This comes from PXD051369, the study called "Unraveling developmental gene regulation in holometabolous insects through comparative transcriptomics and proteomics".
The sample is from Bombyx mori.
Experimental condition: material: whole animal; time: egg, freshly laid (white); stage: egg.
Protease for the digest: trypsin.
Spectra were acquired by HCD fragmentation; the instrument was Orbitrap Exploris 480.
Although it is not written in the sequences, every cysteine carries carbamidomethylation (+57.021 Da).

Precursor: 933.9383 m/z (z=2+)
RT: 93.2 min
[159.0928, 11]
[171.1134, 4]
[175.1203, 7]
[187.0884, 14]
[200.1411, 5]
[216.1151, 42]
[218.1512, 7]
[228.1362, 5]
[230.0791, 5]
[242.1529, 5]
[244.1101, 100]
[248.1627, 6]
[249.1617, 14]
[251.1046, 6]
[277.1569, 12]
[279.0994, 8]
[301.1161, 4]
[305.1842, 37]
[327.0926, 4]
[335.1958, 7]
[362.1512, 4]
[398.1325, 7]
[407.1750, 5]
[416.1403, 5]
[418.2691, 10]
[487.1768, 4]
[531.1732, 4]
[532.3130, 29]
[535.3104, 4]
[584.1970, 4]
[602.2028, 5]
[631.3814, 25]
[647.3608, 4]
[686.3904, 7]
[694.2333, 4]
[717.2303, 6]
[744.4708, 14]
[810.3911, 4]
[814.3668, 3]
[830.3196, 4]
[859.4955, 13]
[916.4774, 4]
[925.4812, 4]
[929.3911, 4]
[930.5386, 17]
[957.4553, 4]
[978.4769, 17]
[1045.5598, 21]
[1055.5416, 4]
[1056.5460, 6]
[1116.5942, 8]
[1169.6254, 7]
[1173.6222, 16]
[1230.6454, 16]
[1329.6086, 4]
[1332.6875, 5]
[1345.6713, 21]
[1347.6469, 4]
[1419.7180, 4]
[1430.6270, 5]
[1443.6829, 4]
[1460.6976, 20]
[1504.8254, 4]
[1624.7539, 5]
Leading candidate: GWYDN[Deamidated]GGADADIVNISAK
Posterior probability: 99%
Modified residues: deamidation on N5
Molecular formula: C81H119N21O30
Precursor mass error: +10.1 ppm
Explained intensity: 67%
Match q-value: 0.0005
Protein match: Replication protein A subunit (BmRPA1, Q5TLD3)
Measured neutral mass: 1865.862 Da
Peaks accounted for: imm(W) at 159.0928, y2-H2O at 200.1411, a2 at 216.1151, y2 at 218.1512, internal-NI at 228.1362, internal-N[Deamidated]GG at 230.0791, b2 at 244.1101, internal-YD-CO at 251.1046, internal-YD at 279.0994, internal-N[Deamidated]GGA at 301.1161, y3 at 305.1842, b3 at 407.1750, y4 at 418.2691, y5 at 532.3130, y6 at 631.3814, y7 at 744.4708, y8 at 859.4955, y9 at 930.5386, y10 at 1045.5598, y11 at 1116.5942, y12 at 1173.6222, y13 at 1230.6454, y14 at 1345.6713, y15-NH3 at 1443.6829, y15 at 1460.6976